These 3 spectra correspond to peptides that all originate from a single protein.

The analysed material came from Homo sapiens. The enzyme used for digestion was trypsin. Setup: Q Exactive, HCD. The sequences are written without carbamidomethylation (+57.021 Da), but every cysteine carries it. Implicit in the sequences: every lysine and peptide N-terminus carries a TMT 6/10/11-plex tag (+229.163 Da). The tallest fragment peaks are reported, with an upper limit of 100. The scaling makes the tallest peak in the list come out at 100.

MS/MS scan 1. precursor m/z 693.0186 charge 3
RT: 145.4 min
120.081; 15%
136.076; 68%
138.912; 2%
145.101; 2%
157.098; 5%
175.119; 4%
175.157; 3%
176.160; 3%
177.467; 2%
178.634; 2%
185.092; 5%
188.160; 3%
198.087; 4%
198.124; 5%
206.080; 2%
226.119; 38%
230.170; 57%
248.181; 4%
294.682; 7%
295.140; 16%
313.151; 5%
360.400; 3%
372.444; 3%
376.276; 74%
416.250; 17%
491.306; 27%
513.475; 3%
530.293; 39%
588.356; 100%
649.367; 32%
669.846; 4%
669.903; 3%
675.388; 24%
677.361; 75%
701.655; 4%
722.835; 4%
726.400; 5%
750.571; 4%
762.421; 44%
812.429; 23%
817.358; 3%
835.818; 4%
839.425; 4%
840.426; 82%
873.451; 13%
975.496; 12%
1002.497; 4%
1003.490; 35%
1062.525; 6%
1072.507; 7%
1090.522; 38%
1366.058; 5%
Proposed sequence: WNFYYSPQSSPDK [almost certain, 99%]
Assignments: 588.356 y3+ | 840.426 b4+ | 677.361 b3+ | 376.276 y1+ | 136.076 immonium Y | 230.170 tag ion | 762.421 y5+ | 530.293 b2+ | 226.119 internal-PQ | 1090.522 b6+ | 1003.490 b5+ | 649.367 a3+ | 491.306 y2+ | 675.388 y4+ | 812.429 a4+ | 416.250 b1+ | 295.140 internal-SPQ-H2O | 120.081 immonium F | 873.451 y6-NH3+ | 975.496 a5+ | 294.682 y3++ | 1072.507 b6-H2O+ | 1062.525 a6+ | 185.092 internal-SP | 198.124 internal-PQ-CO | 157.098 internal-SP-CO | 313.151 internal-SPQ

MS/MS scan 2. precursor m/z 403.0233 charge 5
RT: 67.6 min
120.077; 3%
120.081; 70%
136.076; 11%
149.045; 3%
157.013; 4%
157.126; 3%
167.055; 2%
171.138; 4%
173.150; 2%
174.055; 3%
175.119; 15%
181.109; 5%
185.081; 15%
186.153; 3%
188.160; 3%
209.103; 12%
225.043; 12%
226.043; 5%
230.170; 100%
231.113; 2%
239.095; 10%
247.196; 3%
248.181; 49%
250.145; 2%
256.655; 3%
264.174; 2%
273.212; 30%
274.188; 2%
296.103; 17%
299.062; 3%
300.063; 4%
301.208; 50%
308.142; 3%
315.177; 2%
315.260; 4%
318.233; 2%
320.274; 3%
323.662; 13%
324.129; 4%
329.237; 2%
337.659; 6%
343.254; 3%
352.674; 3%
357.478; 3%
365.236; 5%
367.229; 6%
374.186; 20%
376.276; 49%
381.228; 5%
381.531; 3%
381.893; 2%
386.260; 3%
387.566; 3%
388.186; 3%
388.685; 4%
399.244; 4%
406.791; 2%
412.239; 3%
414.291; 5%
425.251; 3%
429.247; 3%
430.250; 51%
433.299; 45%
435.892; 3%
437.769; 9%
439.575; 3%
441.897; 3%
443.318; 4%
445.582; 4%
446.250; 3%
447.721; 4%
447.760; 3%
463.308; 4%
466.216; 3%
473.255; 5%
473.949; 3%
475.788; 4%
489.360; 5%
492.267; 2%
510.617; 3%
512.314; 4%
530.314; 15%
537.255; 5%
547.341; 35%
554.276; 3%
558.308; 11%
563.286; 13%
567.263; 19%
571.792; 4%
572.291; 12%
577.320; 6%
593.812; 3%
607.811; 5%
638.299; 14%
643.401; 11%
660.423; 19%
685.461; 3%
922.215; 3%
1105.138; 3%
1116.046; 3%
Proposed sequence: AEFTGRHDAHLNGK [almost certain, 99%]
Assignments: 230.170 tag ion | 120.081 immonium F | 430.250 b2+ | 301.208 b1+ | 376.276 y1+ | 433.299 y2+ | 547.341 y3+ | 273.212 a1+ | 660.423 y4+ | 530.314 y3-NH3+ | 563.286 b8-H2O++ | 209.103 internal-AH | 572.291 b8++ | 643.401 y4-NH3+ | 577.320 b3+ | 607.811 b9++ | 181.109 internal-AH-CO | 324.129 internal-HDA | 399.244 y5++ | 466.216 internal-GRHD | 412.239 b2-H2O+ | 446.250 b6++ | 315.177 internal-TGR

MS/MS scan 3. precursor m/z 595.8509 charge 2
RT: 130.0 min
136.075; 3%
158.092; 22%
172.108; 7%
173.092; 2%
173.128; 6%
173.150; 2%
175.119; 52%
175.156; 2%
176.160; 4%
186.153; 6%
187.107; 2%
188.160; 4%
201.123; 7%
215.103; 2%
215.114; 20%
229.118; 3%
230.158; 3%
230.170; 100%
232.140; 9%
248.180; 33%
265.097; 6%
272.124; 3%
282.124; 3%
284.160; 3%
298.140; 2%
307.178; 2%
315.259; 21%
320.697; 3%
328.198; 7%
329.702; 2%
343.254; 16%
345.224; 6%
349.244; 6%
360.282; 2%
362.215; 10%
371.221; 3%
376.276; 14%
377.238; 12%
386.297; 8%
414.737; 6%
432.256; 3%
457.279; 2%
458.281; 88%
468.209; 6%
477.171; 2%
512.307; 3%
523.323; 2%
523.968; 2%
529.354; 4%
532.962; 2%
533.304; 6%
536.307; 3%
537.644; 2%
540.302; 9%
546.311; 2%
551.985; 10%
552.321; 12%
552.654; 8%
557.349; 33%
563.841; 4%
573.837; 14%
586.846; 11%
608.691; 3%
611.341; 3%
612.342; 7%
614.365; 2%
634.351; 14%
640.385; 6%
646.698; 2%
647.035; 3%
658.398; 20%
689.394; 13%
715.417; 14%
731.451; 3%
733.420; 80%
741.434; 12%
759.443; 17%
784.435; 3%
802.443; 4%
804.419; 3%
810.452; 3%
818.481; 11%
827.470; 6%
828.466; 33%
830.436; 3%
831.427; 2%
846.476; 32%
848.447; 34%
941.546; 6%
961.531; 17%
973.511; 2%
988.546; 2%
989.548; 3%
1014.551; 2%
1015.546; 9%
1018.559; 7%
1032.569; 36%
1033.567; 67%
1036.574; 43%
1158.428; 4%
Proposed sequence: LDVTTSIGR [almost certain, 99%]
Assignments: 230.170 tag ion | 458.281 b2+ | 733.420 y7+ | 175.119 y1+ | 848.447 y8+ | 828.466 b6-H2O+ | 557.349 b3+ | 846.476 b6+ | 158.092 y1-NH3+ | 315.259 a1+ | 215.114 y2-NH3+ | 658.398 b4+ | 759.443 b5+ | 343.254 b1+ | 634.351 y6+ | 741.434 b5-H2O+ | 818.481 a6+ | 586.846 precursor-H2O++ | 232.140 y2+ | 201.123 internal-VT | 328.198 y3-NH3+ | 173.128 internal-VT-CO | 941.546 b7-H2O+ | 640.385 b4-H2O+ | 345.224 y3+ | 533.304 y5+ | 529.354 a3+ | 830.436 y8-H2O+ | 432.256 y4+ | 731.451 a5+ | 831.427 y8-NH3+ | 215.103 internal-DV | 187.107 internal-DV-CO

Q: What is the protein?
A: Apolipoprotein B-100 (APOB, P04114).